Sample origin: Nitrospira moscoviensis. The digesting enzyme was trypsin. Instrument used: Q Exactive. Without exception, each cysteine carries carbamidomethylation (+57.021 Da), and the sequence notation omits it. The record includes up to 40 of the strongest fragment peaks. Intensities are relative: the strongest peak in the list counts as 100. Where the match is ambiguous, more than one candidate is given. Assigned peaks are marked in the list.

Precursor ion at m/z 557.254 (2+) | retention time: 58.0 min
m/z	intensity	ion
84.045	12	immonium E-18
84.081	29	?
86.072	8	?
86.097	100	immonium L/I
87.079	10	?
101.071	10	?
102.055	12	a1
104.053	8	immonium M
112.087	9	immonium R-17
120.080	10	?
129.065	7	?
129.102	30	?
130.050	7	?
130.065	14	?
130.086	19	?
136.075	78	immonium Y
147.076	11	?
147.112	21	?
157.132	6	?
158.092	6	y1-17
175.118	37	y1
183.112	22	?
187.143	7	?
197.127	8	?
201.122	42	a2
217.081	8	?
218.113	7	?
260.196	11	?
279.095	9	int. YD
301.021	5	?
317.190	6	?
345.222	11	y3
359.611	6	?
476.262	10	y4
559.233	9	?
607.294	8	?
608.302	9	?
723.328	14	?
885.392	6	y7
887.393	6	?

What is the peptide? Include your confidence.
EVYDMMGIR
Est. probability: 99%
Next best: none found

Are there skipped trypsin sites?
There are none.